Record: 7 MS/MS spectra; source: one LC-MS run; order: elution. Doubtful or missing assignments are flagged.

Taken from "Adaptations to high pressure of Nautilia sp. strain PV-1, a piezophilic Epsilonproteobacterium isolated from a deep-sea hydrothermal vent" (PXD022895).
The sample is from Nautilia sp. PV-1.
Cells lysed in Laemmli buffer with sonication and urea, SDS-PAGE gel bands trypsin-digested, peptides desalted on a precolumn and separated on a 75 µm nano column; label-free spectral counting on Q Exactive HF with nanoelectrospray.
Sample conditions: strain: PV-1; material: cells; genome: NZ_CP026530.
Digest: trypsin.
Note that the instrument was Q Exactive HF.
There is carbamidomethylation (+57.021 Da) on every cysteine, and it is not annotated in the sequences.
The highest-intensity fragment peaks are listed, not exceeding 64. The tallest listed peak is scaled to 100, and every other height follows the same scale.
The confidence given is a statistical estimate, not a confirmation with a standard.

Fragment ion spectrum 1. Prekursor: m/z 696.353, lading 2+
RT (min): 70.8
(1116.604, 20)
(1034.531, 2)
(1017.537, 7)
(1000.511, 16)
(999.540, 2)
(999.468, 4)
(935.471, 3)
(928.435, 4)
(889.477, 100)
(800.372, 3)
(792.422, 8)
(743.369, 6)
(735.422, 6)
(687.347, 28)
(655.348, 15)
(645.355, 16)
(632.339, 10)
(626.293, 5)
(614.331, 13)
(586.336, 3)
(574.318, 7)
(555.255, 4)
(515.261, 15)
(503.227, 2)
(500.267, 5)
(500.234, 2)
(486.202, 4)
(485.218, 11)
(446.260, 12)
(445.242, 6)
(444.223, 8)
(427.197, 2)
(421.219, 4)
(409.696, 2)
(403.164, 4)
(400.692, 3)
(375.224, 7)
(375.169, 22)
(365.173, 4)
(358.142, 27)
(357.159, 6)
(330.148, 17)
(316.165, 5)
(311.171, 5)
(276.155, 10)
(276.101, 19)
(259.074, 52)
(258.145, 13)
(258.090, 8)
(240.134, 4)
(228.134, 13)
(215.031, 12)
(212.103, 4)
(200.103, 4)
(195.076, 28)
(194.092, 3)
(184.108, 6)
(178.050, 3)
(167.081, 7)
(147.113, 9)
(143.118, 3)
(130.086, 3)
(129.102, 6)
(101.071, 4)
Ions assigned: 147.11: y(1)+; 574.32: y(5)+; 645.36: y(6)+; 792.42: y(7)+; 889.48: y(8)+; 445.24: y(8)++; 1017.54: y(9)+; 1116.60: y(10)+; 276.10: b(2)+; 375.17: b(3)+; 503.23: b(4)+; 129.10: y(1)-H2O+; 130.09: y(1)-NH3+; 1000.51: y(9)-NH3+; 500.27: y(9)-H2O++; 212.10: b(2)-CH4SO+; 258.09: b(2)-H2O+; 259.07: b(2)-NH3+; 311.17: b(3)-CH4SO+; 357.16: b(3)-H2O+; 358.14: b(3)-NH3+; 485.22: b(4)-H2O+; 486.20: b(4)-NH3+; 800.37: b(7)-H2O+; 101.07: a(1)+; 687.35: precursor-H2O++; 228.13: internal VQ; 316.17: internal PFA; 444.22: internal QPFA
Likeliest peptide: QM[+15.9949]VQPFAE[+14.0157]AVNK (prob. 70%) / something else (prob. 30%)

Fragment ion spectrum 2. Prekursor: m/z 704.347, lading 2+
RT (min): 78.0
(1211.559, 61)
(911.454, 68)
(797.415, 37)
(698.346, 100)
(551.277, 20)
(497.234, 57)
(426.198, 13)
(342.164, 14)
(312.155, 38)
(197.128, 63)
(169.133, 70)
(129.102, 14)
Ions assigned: 551.28: y(5)+; 698.35: y(6)+; 797.42: y(7)+; 911.45: y(8)+; 1211.56: y(11)+; 197.13: b(2)+; 312.16: b(3)+; 426.20: b(4)+; 497.23: b(5)+; 169.13: a(2)+
Likeliest peptide: [+26.0157]-VADNANVFSTSTR (prob. 90%)
Explained intensity: 95%

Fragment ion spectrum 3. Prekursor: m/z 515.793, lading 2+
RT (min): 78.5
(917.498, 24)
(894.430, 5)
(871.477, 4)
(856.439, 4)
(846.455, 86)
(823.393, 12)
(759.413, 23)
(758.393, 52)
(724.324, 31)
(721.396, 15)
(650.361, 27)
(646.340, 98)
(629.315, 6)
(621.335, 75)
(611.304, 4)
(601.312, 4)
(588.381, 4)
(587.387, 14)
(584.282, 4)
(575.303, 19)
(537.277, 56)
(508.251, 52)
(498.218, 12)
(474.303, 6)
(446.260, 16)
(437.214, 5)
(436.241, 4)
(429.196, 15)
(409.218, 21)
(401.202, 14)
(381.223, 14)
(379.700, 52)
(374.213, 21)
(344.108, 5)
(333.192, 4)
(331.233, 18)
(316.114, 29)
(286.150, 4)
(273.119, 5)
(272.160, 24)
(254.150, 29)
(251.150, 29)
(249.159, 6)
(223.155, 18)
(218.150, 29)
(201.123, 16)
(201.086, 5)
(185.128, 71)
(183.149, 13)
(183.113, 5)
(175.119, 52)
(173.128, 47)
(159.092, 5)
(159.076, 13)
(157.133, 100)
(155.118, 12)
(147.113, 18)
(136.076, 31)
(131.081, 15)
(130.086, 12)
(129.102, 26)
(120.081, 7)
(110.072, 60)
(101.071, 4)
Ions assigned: no ion series assigned
Likeliest peptide: no peptide assigned

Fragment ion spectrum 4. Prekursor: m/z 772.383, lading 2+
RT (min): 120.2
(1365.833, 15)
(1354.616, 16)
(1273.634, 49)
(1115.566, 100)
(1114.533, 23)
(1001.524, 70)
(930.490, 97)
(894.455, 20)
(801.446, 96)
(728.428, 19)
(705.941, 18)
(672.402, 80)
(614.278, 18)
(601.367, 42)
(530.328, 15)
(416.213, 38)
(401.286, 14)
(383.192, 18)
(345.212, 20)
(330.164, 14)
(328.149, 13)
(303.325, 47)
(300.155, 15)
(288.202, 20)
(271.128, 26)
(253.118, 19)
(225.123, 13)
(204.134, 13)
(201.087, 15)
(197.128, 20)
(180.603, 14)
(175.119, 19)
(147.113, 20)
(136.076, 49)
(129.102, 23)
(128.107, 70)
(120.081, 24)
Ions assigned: 175.12: y(1)+; 288.20: y(2)+; 401.29: y(3)+; 530.33: y(4)+; 601.37: y(5)+; 672.40: y(6)+; 801.45: y(7)+; 930.49: y(8)+; 1001.52: y(9)+; 1115.57: y(10)+; 1273.63: y(12)+; 271.13: b(2)+; 328.15: b(3)+; 614.28: b(6)+; 253.12: b(2)-H2O+; 128.11: a(1)+; 300.16: a(3)+; 201.09: internal AE
Likeliest peptide: [+42.0106]-LDGTNAEEAAEILR (prob. 85%) / something else (prob. 15%)
Molecular formula: C64H106N18O26 | Explained intensity: 65%

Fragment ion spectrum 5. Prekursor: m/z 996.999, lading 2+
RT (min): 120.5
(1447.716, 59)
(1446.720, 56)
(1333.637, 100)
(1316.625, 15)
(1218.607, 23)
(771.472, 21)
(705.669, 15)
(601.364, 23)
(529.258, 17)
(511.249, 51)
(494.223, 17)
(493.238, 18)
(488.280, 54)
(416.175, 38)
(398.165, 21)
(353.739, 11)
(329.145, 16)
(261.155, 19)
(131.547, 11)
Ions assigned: 261.16: y(2)+; 488.28: y(4)+; 601.36: y(5)+; 771.47: y(7)+; 1218.61: y(11)+; 1333.64: y(12)+; 1446.72: y(13)+; 329.15: b(4)-H2O+; 416.18: b(5)-H2O+; 529.26: b(6)-H2O+; 1447.72: y(13)+ 13C
Likeliest peptide: GSTTSIIN[+0.9840]GCTEGIINLNK (prob. 90%)
Molecular formula: C82H141N23O32S | Explained intensity: 73%

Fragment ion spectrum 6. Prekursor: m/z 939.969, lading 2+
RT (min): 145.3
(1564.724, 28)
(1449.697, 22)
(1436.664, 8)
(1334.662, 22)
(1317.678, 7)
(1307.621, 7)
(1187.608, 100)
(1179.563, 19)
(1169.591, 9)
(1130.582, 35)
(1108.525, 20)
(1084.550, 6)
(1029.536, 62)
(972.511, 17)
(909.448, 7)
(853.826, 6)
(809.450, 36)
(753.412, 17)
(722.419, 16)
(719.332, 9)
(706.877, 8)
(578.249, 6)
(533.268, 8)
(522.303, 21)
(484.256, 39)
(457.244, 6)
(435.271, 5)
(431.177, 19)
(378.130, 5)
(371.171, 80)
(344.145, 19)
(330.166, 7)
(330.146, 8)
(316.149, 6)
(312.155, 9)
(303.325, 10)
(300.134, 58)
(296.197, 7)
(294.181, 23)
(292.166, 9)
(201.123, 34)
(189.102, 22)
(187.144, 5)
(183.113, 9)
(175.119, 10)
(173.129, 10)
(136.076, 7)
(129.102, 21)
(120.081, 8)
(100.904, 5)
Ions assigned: 175.12: y(1)+; 435.27: y(3)+; 522.30: y(4)+; 722.42: y(6)+; 809.45: y(7)+; 972.51: y(8)+; 1029.54: y(9)+; 1130.58: y(10)+; 1187.61: y(11)+; 1334.66: y(12)+; 1449.70: y(13)+; 1564.72: y(14)+; 201.12: b(2)+; 1169.59: y(11)-H2O+; 183.11: b(2)-H2O+; 296.20: b(3)-H2O+; 173.13: a(2)+; 316.15: internal SLD; 344.15: internal LDD; 378.13: internal DDF; 431.18: internal SLDD; 120.08: imm(F); 136.08: imm(Y)
Likeliest peptide: ISLDDFGTGYSSLSFLR selected as M+1 (prob. 99%)
Molecular formula: C85H128N20O28 | Explained intensity: 54%

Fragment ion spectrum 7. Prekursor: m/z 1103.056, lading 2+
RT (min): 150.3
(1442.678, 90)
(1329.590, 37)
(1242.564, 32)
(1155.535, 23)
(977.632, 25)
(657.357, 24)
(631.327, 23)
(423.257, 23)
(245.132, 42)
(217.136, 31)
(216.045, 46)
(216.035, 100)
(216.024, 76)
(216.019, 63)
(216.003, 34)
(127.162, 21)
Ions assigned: 423.26: y(3)+; 657.36: y(5)+; 1155.54: y(9)+; 1242.56: y(10)+; 1329.59: y(11)+; 1442.68: y(12)+; 245.13: b(2)+; 217.14: a(2)+
Likeliest peptide: IMLGTFVLSSGYYDAYYLK selected as M+1 (prob. 90%)
Molecular formula: C106H154N20O29S | Explained intensity: 44%